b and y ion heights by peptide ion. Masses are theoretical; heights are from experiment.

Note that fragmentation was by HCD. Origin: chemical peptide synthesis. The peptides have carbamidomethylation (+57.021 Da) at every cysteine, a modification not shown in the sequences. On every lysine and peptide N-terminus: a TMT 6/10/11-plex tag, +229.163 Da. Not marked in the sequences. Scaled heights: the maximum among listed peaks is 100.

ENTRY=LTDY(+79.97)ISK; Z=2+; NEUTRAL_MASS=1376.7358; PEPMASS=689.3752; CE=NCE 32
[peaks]
343.254: 100 [b(1)]
376.276: 36 [y(1)]
444.302: 25 [b(2)]
463.308: 36 [y(2)]
518.252: 4 [y(6)²⁺]
559.329: 77 [b(3)]
576.392: 14 [y(3)]
802.359: 6 [b(4)]
819.422: 27 [y(4)]
915.443: 6 [b(5)]
934.448: 11 [y(5)]
1002.475: 4 [b(6)]
1035.496: 26 [y(6)]

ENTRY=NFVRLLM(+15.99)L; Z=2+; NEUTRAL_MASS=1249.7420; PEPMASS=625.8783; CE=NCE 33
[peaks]
132.102: 8 [y(1)]
279.137: 59 [y(2)]
344.213: 50 [b(1)]
373.729: 63 [b(4)²⁺]
392.221: 11 [y(3)]
430.271: 28 [b(5)²⁺]
486.813: 69 [b(6)²⁺]
491.282: 37 [b(2)]
560.331: 100 [b(7)²⁺]
590.350: 34 [b(3)]
661.407: 4 [y(5)]
746.451: 4 [b(4)]
760.475: 10 [y(6)]
907.543: 14 [y(7)]
972.619: 11 [b(6)]

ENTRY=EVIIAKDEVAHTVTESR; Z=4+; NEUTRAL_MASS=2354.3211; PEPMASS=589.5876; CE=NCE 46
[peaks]
175.119: 42 [y(1)]
262.151: 82 [y(2)]
359.213: 62 [b(1)]
391.194: 9 [y(3)]
415.212: 3 [y(7)²⁺]
458.281: 88 [b(2)]
492.241: 32 [y(4)]
556.876: 14 [b(6)²⁺]
571.365: 90 [b(3)]
589.014: 1 [b(12)³⁺]
591.310: 40 [y(5)]
614.389: 100 [b(7)²⁺]
678.911: 98 [b(8)²⁺]
684.449: 31 [b(4)]
692.357: 51 [y(6)]
728.445: 29 [b(9)²⁺]
755.486: 15 [b(5)]
763.963: 15 [b(10)²⁺]
829.416: 10 [y(7)]
900.453: 6 [y(8)]

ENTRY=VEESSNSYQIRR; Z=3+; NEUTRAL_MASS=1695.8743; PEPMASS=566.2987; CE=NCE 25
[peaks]
166.114: 4 [y(2)²⁺]
175.119: 76 [y(1)]
286.685: 3 [y(4)²⁺]
329.239: 10 [b(1)]
331.220: 4 [y(2)]
368.217: 9 [y(5)²⁺]
411.733: 9 [y(6)²⁺]
444.304: 6 [y(3)]
458.281: 21 [b(2)]
468.754: 6 [y(7)²⁺]
512.270: 6 [y(8)²⁺]
555.786: 92 [y(9)²⁺]
572.363: 8 [y(4)]
587.324: 52 [b(3)]
620.307: 31 [y(10)²⁺]
674.356: 14 [b(4)]
684.829: 19 [y(11)²⁺]
761.889: 100 [b(11)²⁺]
875.431: 11 [b(6)]
962.463: 17 [b(7)]
1125.526: 5 [b(8)]
1253.585: 3 [b(9)]